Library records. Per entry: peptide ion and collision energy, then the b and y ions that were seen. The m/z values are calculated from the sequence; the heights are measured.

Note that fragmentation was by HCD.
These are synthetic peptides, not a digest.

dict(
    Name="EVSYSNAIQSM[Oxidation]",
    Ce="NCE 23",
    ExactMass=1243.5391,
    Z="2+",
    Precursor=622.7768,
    mass=[166.0532,229.1183,253.0853,316.1503,381.1439,494.2279,565.2650,566.2457,679.3079,751.3257,766.3400,864.4098,929.4033,992.4683,1016.4354,1079.5004],
    relInt=[33,16,100,5,52,21,11,5,9,22,17,18,5,15,17,7],
    ann=["y1","b2","y2","b3","y3","y4","y5","b5","y6","b7","y7","b8","y8","b9","y9","b10"]
)

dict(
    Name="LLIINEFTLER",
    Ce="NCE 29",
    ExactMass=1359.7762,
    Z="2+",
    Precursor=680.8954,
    mass=[175.1190,227.1754,304.1616,340.2595,417.2456,453.3435,511.2693,518.2933,567.8113,665.3617,794.4043,908.4472,1021.5313,1134.6154],
    relInt=[21,100,5,36,6,4,3,10,5,22,14,47,41,29],
    ann=["y1","b2","y2","b3","y3","b4","y8^2","y4","y9^2","y5","y6","y7","y8","y9"]
)

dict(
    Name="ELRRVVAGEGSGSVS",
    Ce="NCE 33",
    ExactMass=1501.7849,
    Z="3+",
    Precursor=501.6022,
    mass=[106.0499,205.1183,441.2694,505.7907,534.3015,577.8174,606.3282,649.8442,699.3784],
    relInt=[26,5,1,8,11,9,32,100,14],
    ann=["y1","y2","b8^2","b9^2","b10^2","b11^2","b12^2","b13^2","b14^2"]
)

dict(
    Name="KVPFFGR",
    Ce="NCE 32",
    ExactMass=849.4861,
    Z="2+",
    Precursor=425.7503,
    mass=[175.1190,228.1707,232.1404,312.1686,361.7029,379.2088,526.2772,623.3300,722.3984],
    relInt=[4,5,2,20,1,13,17,100,6],
    ann=["y1","b2","y2","y5^2","y6^2","y3","y4","y5","y6"]
)

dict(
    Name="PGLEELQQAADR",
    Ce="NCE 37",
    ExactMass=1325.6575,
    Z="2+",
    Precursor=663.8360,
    mass=[155.0815,175.1190,268.1656,290.1459,361.1830,397.2082,432.2201,526.2507,560.2787,639.3348,688.3373,801.4213,930.4639,1059.5065,1172.5906,1229.6121],
    relInt=[100,80,33,15,8,20,20,14,23,8,37,41,41,42,12,32],
    ann=["b2","y1","b3","y2","y3","b4","y4","b5","y5","b6","y6","y7","y8","y9","y10","y11"]
)

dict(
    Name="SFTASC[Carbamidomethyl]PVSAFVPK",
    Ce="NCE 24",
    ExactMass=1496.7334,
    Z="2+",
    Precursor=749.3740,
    mass=[147.1128,235.1077,244.1656,336.1554,343.2340,407.1925,422.7500,490.3024,494.2245,502.7653,546.2813,561.3395,581.7999,632.3237,648.3715,654.2552,705.8579,747.4399,751.3079,844.4927,850.3763,937.4084,1004.5234,1008.4455,1091.5554,1155.5139,1162.5925,1254.5823,1263.6401],
    relInt=[3,30,81,26,14,10,3,6,9,10,5,5,2,22,13,8,2,3,1,100,3,1,39,1,54,3,26,8,16],
    ann=["y1","b2","y2","b3","y3","b4","y8^2","y4","b5","y9^2","y10^2","y5","y11^2","y12^2","y6","b6","y13^2","y7","b7","y8","b8","b9","y9","b10","y10","b11","y11","b12","y12"]
)